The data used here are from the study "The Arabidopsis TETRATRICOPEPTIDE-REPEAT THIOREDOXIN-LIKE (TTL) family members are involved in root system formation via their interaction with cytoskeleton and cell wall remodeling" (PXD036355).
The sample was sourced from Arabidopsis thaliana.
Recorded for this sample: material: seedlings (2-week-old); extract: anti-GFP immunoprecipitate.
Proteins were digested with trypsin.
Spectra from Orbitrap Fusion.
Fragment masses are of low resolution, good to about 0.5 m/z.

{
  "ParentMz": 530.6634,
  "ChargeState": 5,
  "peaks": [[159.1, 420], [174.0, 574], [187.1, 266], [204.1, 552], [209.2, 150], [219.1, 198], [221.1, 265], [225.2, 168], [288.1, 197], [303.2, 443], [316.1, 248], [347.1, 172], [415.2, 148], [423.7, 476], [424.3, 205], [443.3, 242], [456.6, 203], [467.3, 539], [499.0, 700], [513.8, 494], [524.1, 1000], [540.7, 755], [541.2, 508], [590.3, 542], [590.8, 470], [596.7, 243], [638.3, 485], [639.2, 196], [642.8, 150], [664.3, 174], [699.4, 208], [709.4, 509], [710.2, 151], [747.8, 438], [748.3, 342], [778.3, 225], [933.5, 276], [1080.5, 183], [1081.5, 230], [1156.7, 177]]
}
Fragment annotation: 204.1 (y2 +GK) | 303.2 (y3 +V) | 638.3 (y6 +GYD) | 709.4 (y7 +A) | 423.7 (y8(2+) +H) | 933.5 (y9 +S) | 467.3 (y9(2+)) | 1080.5 (y10 +F) | 540.7 (y10(2+)) | 590.3 (y11(2+) +V) | 699.4 (y12(2+) +W(diox)) | 747.8 (y13(2+) +P) | 499.0 (y13(3+)) | 664.3 (b5) | 513.8 (b8(2+) +TFN) | 524.1 (b12(3+)) | 187.1 (y2-NH3) | 347.1 (b3-H2O) | 159.1 (imm(W)) | 639.2 (y6 13C)
Possible sequences:
* VKHWITFNEPW(diox)VFSHAGYDVGK [good, 85%]
Modifications: dioxidation on W11; Molecular formula: C126H173N31O33; Monoisotopic mass: 2648.2812 Da; Matched intensity: 63%; Bond coverage: 12 of 21; Neutral mass: 2648.281 Da; Order not fixed by the main ion series: V1-I5, T6-N8, G17-D19, G21-K22